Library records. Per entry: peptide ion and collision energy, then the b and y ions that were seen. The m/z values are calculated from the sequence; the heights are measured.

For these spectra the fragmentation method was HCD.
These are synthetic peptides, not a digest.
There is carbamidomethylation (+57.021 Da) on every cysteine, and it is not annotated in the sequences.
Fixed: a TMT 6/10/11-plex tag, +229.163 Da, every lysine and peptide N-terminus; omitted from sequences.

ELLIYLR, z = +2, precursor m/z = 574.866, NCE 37
175.1190   1.00 (y1)
288.2030   0.07 (y2)
359.2128   0.29 (b1)
451.2664   0.08 (y3)
472.2969   0.34 (b2)
564.3504   0.09 (y4)
585.3809   0.95 (b3)
677.4344   0.13 (y5)
698.4650   1.00 (b4)
790.5186   0.33 (y6)
861.5283   0.54 (b5)
974.6124   0.14 (b6)

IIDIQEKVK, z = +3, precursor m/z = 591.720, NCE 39
343.2543   0.64 (b1)
376.2757   0.53 (y1)
416.8047   0.27 (y3(2+))
456.3383   0.22 (b2)
475.3441   0.27 (y2)
481.3260   0.13 (y4(2+))
545.3552   0.20 (y5(2+))
571.3653   1.00 (b3)
601.8973   1.00 (y6(2+))
649.9078   0.20 (b7(2+))
659.4108   0.27 (y7(2+))
684.4493   0.13 (b4)
699.4421   0.13 (b8(2+))
715.9528   0.56 (y8(2+))
812.5079   0.13 (b5)
832.6021   0.07 (y3)
941.5505   0.11 (b6)
961.6447   0.09 (y4)
1089.7032   0.04 (y5)
1317.8142   0.02 (y7)

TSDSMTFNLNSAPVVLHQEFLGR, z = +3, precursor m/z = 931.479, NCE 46
175.1190   0.17 (y1)
232.1404   0.08 (y2)
311.1714   0.01 (y5(2+))
331.2179   0.15 (b1)
345.2245   0.07 (y3)
375.2007   0.01 (y6(2+))
418.2499   0.09 (b2)
443.7301   0.04 (y7(2+))
492.2929   0.20 (y4)
533.2769   1.00 (b3)
620.3089   0.88 (b4)
749.3940   0.18 (y6)
751.3494   0.67 (b5)
852.3970   0.55 (b6)
886.4530   0.18 (y7)
1098.6055   0.08 (y9)
1113.5084   0.23 (b8)
1197.6738   0.03 (y10)
1226.5924   0.02 (b9)
1294.7267   0.14 (y11)
1340.6354   0.01 (b10)
1365.7638   0.02 (y12)
1452.7958   0.01 (y13)

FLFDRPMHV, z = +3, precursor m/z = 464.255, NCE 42
118.0863   0.20 (y1)
255.1452   0.38 (y2)
320.1734   0.02 (y5(2+))
377.2386   1.00 (b1)
386.1856   0.07 (y3)
454.7632   0.76 (b5(2+))
483.2384   0.05 (y4)
490.3227   0.71 (b2)
503.2896   0.35 (b6(2+))
568.8098   0.20 (b7(2+))
637.3911   0.24 (b3)
639.3395   0.03 (y5)
752.4180   0.45 (b4)
901.4349   0.05 (y7)
1005.5719   0.02 (b6)
1014.5189   0.03 (y8)

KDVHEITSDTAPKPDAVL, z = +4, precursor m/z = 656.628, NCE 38
132.1019   0.06 (y1)
231.1703   0.09 (y2)
294.2177   0.02 (b1(2+))
313.5323   0.04 (b4(3+))
351.7312   0.27 (b2(2+))
356.5465   0.18 (b5(3+))
394.2412   0.10 (b6(3+))
401.2654   0.10 (b3(2+))
427.9238   0.07 (b7(3+))
456.9344   0.03 (b8(3+))
469.7948   0.44 (b4(2+))
484.8026   0.03 (y7(2+))
495.2767   0.16 (b9(3+))
514.2871   0.13 (y5)
520.3211   0.18 (y8(2+))
528.9593   0.04 (b10(3+))
534.3161   1.00 (b5(2+))
587.4281   0.03 (b1)
590.8582   0.42 (b6(2+))
641.3820   0.18 (b7(2+))
684.8980   0.04 (b8(2+))
702.4550   0.12 (b2)
704.0753   0.15 (b13(3+))
742.4115   0.30 (b9(2+))
774.7685   0.04 (b15(3+))
778.9403   0.02 (y13(2+))
792.9353   0.06 (b10(2+))
798.4475   0.02 (b16(3+))
801.5234   0.03 (b3)
828.4539   0.05 (b11(2+))
871.5450   0.01 (y6)
938.5824   0.02 (b4)
968.5978   0.13 (y7)
1067.6250   0.01 (b5)

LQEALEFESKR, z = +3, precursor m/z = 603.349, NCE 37
175.1190   0.50 (y1)
266.6920   0.04 (y2(2+))
310.2081   0.48 (y3(2+))
343.2543   0.35 (b1)
374.7294   0.06 (y4(2+))
448.2636   1.00 (y5(2+))
471.3128   0.27 (b2)
512.7849   0.08 (y6(2+))
569.3269   0.08 (y7(2+))
600.3555   0.67 (b3)
604.8455   0.35 (y8(2+))
619.4089   0.12 (y3)
669.3668   0.21 (y9(2+))
671.3926   0.77 (b4)
733.3961   0.58 (y10(2+))
748.4515   0.10 (y4)
784.4766   0.44 (b5)
817.4637   0.48 (b10(2+))
895.5199   0.19 (y5)
913.5192   0.71 (b6)
1024.5625   0.15 (y6)
1060.5876   0.08 (b7)
1137.6465   0.12 (y7)
1189.6302   0.15 (b8)
1208.6836   0.12 (y8)
1337.7262   0.10 (y9)

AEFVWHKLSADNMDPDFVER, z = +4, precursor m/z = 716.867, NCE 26
175.1190   0.05 (y1)
304.1616   0.01 (y2)
381.6927   0.24 (y6(2+))
403.2299   0.03 (y3)
430.2499   0.01 (b2)
439.2061   0.05 (y7(2+))
452.9325   0.17 (b7(3+))
490.6272   0.11 (b8(3+))
500.2661   0.06 (b6(2+))
519.6378   0.12 (b9(3+))
543.3169   0.04 (b10(3+))
550.2984   0.09 (y4)
577.3184   0.04 (b3)
581.6592   0.25 (b11(3+))
619.6735   0.31 (b12(3+))
663.3536   0.18 (b13(3+))
665.3253   0.05 (y5)
668.3333   0.04 (y15(3+))
676.3867   0.13 (b4)
678.8951   0.05 (b7(2+))
701.6960   1.00 (b14(3+))
730.3597   0.04 (y16(3+))
735.4371   0.03 (b8(2+))
762.3781   0.55 (y6)
763.3826   0.25 (y17(3+))
772.3892   0.05 (b16(3+))
778.9531   0.02 (b9(2+))
854.4348   0.05 (b18(3+))
862.4661   0.06 (b5)
871.9852   0.04 (b11(2+))
877.4050   0.12 (y7)
929.0066   0.03 (b12(2+))
933.4669   0.06 (y14(2+))
994.5269   0.02 (b13(2+))
1001.9963   0.04 (y15(2+))
1008.4455   0.03 (y8)
1052.0403   0.09 (b14(2+))
1122.4884   0.03 (y9)
1237.5154   0.02 (y10)

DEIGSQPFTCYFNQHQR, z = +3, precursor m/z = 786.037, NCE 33
175.1190   0.18 (y1)
303.1775   0.21 (y2)
345.1971   0.09 (b1)
415.2068   0.05 (y6(2+))
440.2365   0.20 (y3)
474.2397   0.26 (b2)
496.7385   0.05 (y7(2+))
568.2950   0.10 (y4)
576.7538   0.07 (y8(2+))
587.3238   0.29 (b3)
627.2776   0.12 (y9(2+))
644.3453   0.38 (b4)
682.3380   0.27 (y5)
700.8118   0.03 (y10(2+))
731.3773   0.38 (b5)
749.3383   0.21 (y11(2+))
829.4064   0.35 (y6)
859.4359   1.00 (b6)
992.4697   0.22 (y7)
1103.5570   0.04 (b8)
1152.5004   0.21 (y8)
1204.6047   0.02 (b9)
1253.5480   0.24 (y9)
1400.6165   0.06 (y10)
1497.6692   0.11 (y11)

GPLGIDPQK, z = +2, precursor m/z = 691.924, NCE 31
287.1917   0.09 (b1)
376.2757   0.12 (y1)
384.2444   0.01 (b2)
497.3285   0.06 (b3)
504.3343   0.02 (y2)
548.8318   0.02 (y8(2+))
554.3500   0.08 (b4)
601.3871   1.00 (y3)
667.4340   0.07 (b5)
716.4140   0.07 (y4)
782.4610   0.86 (b6)
829.4981   0.02 (y5)
886.5195   0.05 (y6)
999.6036   0.01 (y7)
1007.5723   0.03 (b8)
1096.6564   0.05 (y8)